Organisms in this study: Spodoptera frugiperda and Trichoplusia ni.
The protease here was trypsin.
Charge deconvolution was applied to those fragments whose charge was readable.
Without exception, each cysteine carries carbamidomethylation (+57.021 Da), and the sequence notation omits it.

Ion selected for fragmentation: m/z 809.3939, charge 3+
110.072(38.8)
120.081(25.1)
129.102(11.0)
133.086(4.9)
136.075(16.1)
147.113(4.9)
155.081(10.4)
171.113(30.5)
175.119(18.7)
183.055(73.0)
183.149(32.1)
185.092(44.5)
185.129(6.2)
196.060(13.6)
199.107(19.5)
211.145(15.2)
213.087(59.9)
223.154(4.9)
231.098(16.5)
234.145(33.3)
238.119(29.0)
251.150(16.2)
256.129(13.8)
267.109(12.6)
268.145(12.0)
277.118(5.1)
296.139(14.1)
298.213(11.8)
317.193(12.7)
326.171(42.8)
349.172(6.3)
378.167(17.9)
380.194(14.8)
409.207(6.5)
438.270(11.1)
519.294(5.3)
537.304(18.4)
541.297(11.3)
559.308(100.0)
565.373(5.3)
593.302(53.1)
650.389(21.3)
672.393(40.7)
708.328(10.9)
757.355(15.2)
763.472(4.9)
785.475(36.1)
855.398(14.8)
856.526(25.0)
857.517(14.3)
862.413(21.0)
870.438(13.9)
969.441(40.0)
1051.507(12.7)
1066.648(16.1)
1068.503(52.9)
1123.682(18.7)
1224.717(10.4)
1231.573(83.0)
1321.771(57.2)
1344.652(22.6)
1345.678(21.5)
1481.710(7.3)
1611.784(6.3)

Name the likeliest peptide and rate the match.
DPITEFIEHLYVNFDFEAAR [99%]

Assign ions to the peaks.
1231.57 → y10
213.09 → b2
593.30 → y5
1068.50 → y9
185.09 → a2
326.17 → b3
969.44 → y8
110.07 → immonium H
120.08 → immonium F
1344.65 → y11
175.12 → y1
378.17 → int. TEF
136.08 → immonium Y
855.40 → y7
380.19 → int. IEH
317.19 → y3
708.33 → y6
1481.71 → y12
409.21 → b4-H2O

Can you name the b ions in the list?
b2 and b3.

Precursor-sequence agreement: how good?
We calculate m/z 809.3936, so the error is +0.3 ppm.

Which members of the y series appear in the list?
y1, y3, y5, y6, y7, y8, y9, y10, y11 and y12.